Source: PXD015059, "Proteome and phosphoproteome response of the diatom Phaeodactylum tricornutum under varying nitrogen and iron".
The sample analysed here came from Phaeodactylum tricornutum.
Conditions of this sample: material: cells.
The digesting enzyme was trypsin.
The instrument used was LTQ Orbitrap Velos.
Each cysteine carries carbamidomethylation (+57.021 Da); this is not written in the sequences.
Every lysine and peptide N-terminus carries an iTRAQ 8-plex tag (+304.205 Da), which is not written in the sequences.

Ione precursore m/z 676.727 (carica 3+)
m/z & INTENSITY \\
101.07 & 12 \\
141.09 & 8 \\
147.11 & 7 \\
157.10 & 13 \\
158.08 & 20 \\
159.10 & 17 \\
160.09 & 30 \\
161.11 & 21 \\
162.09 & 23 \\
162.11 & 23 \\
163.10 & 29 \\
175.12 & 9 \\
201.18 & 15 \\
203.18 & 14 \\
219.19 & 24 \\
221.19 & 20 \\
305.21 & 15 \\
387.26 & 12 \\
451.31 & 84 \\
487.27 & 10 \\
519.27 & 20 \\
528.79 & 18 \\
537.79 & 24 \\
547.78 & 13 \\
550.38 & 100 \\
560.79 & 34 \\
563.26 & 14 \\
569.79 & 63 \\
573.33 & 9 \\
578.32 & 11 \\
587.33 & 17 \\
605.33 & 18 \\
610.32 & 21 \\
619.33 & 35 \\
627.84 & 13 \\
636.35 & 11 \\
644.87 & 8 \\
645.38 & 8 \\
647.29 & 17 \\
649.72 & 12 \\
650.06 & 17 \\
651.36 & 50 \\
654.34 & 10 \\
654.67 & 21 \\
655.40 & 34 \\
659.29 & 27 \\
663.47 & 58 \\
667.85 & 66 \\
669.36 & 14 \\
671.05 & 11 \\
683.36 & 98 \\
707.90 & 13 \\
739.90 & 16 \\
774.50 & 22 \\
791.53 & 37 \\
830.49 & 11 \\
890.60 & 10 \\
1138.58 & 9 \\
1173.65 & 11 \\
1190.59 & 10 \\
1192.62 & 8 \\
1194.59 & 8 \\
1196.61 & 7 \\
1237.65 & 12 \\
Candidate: RSM(+15.99)PSGTTVQIVK - 0.99
Mods: oxidation on M3 | Molecular formula: C73[13C]14H154N24[15N]2O26S | Calculated mass: 2027.1659 Da | Bonds covered: 6 of 12 | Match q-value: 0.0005 | Source protein: 50S ribosomal protein L10 (PTTT1_LOCUS21733, A0A8J9X294) | Position in protein: 49-61 | Precursor neutral mass: 2027.159 Da
Ions assigned: {"550.38": "y2", "683.36": "b10++", "451.31": "y1", "569.79": "b8++", "663.47": "y3", "791.53": "y4", "619.33": "b9++", "560.79": "b8-H2O++", "774.50": "y4-NH3", "610.32": "b9-H2O++", "519.27": "b7++", "739.90": "b11++", "1237.65": "b9", "101.07": "immonium Q", "1173.65": "b9-CH4SO", "671.05": "parent-NH3+++", "890.60": "y5", "1138.58": "b8"}